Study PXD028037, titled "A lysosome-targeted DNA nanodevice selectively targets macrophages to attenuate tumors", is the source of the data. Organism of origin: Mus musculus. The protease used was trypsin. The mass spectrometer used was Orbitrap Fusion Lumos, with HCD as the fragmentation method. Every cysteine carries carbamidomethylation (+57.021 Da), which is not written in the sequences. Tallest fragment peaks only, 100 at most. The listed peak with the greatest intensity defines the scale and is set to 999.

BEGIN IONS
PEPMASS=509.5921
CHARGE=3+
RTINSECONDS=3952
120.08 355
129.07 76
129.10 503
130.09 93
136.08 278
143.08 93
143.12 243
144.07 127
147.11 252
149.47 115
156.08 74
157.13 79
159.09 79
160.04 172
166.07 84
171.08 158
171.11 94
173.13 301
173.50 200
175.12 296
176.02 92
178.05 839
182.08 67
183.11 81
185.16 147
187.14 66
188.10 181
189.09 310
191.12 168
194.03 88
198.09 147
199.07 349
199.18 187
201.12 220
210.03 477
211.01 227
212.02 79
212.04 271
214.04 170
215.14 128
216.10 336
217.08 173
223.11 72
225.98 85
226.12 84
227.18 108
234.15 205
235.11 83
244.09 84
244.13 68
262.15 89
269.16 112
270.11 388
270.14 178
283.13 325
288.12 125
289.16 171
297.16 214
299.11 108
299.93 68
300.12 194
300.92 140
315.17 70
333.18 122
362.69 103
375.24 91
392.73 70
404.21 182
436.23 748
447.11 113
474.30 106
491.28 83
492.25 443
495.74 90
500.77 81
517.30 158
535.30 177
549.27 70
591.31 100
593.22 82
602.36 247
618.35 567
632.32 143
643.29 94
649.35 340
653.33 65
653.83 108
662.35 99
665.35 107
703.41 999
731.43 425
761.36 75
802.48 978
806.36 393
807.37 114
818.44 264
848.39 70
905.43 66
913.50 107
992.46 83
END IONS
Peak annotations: 120.08 (immonium F), 136.08 (immonium Y), 175.12 (y1), 201.12 (a2), 289.16 (y2), 436.23 (y3), 495.74 (y9-17^2+), 535.30 (y4), 591.31 (b5), 632.32 (y5-17), 649.35 (y5), 662.35 (b6), 761.36 (y6-17), 848.39 (y7-17), 992.46 (b9)
Peptide: LDKYAASENVFNR
Probability correct: 99%
Not ruled out: -
Elemental formula: C67H103N19O22
Intensity explained: 17%
Bonds covered: 7 of 12
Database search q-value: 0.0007
Protein: Serine/threonine-protein phosphatase 4 regulatory subunit 1 (Ppp4r1, Q8K2V1)
Residues: 51-63
Species: Mus musculus
Precursor neutral mass: 1525.754 Da
Stretches of unproven order: L1-A5, S7-E8